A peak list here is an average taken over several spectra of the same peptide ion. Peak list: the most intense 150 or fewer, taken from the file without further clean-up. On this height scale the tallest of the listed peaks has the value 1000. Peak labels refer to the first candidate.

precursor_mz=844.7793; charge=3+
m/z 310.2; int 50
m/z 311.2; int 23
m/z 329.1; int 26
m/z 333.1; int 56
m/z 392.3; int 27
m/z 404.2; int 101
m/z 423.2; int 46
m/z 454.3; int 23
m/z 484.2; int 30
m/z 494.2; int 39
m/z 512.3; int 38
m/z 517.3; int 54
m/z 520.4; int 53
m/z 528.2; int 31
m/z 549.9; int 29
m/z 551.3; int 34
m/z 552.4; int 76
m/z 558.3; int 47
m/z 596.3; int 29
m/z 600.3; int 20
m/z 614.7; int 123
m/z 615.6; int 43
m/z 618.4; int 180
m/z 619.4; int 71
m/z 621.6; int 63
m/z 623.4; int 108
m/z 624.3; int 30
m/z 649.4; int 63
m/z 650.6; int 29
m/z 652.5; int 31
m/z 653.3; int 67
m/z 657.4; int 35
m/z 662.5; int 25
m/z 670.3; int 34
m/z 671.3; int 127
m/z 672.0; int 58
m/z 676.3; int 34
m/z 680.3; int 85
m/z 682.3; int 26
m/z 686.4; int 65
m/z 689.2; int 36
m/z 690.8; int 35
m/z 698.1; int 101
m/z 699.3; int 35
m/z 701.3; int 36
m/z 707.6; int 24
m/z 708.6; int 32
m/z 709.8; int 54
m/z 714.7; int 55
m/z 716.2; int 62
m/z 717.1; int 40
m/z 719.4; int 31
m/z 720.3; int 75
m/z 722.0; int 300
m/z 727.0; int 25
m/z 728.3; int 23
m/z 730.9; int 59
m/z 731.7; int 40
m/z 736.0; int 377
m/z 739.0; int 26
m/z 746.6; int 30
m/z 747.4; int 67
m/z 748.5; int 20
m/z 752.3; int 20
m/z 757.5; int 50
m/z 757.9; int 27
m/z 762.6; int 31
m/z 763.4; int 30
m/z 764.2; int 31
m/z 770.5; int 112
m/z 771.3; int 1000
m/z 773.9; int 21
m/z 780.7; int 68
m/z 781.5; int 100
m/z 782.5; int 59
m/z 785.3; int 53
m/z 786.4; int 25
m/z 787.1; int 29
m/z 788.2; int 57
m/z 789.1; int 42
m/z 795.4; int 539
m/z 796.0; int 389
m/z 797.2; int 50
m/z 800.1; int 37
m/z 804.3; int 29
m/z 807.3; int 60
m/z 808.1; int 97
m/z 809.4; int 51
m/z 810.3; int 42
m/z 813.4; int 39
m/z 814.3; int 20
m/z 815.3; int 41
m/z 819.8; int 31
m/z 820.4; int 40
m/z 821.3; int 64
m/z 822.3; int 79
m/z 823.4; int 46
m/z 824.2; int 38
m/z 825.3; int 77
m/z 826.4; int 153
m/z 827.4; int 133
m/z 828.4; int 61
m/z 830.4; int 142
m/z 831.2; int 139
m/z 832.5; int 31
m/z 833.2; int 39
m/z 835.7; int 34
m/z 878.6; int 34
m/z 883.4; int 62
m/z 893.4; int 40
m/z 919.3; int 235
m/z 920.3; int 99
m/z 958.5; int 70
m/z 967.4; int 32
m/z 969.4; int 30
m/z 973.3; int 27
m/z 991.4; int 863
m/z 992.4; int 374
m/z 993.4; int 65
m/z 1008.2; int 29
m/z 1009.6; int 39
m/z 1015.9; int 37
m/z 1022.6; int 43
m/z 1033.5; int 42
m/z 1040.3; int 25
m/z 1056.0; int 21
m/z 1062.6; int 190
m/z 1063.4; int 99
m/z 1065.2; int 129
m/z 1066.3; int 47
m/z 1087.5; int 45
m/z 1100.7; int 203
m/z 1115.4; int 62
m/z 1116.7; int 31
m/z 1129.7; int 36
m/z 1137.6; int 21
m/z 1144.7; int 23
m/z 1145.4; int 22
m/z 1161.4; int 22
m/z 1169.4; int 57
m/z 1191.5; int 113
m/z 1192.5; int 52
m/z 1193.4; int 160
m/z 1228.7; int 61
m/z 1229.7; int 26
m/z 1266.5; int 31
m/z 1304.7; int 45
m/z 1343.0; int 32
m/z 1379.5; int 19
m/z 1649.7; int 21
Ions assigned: 333.1 y3+, 404.2 y4+, 517.3 y5+, 618.4 y6+, 747.4 y7+, 991.4 y9+, 1062.6 y10+, 1191.5 y11+, 1304.7 y12+, 528.2 b5+, 820.4 b7+, 919.3 b8+, 1228.7 b11+, 614.7 b11++, 671.3 b12++, 736.0 b13++, 771.3 b14++, 1065.2 b19++, 1100.7 b20++, 1193.4 b22++, 826.4 y8-H2O+, 619.4 y6+ isotope, 748.5 y7+ isotope, 920.3 b8+ isotope, 992.4 y9+ isotope, 1063.4 y10+ isotope, 1192.5 y11+ isotope, 1229.7 b11+ isotope
Ranking: {"AQAEKYEVPVIIEAFPETLAGEK": "high"}
Chemical formula: C116H182N26O37
Matched intensity: 43%
Bond coverage: 13 of 22
Organism: Escherichia coli
Residues whose order the peaks leave open: A1-K5, Y6-E7, P9-I11, F15-P16, G21-E22

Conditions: The biological source of the sample is Escherichia coli. The method of fragmentation was CID. Low-resolution MS/MS; allow 0.5 m/z on fragment masses.